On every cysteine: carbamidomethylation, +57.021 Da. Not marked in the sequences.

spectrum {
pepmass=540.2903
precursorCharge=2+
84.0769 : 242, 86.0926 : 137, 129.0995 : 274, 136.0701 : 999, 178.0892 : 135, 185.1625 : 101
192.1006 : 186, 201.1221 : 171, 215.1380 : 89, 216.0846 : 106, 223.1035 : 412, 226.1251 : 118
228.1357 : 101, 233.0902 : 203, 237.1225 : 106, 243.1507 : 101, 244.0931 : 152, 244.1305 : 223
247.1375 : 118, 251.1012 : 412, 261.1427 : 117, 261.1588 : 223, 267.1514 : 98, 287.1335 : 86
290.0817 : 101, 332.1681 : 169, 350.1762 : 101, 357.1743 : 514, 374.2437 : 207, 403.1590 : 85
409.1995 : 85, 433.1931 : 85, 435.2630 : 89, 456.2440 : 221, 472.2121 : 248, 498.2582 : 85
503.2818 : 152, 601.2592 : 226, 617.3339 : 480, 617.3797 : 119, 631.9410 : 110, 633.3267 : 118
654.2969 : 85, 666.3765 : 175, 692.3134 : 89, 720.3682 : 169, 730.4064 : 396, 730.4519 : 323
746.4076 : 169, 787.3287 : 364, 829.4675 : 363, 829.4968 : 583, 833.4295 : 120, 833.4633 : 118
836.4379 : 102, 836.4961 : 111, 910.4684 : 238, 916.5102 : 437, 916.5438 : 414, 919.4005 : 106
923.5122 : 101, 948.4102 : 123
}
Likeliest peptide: YSVINEINK, almost certain
Formula: C48H78N12O16
Theoretical neutral mass: 1078.5659 Da
Precursor error: +0.2 ppm
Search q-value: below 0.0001
Protein's organism: Homo sapiens
Order taken from the database: N8-K9
Fragment assignments: 357.1743 [INE internal], 617.3339 [y5], 916.5102 [y8], 223.1035 [a2], 251.1012 [b2], 730.4064 [y6], 829.4675 [y7], 244.1305 [y2-NH3], 261.1588 [y2], 456.2440 [VINE internal], 374.2437 [y3], 233.0902 [b2-H2O], 503.2818 [y4], 350.1762 [b3]

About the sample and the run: organism=Homo sapiens. Proteins were proteolysed with trypsin. Data were collected on TripleTOF 5600.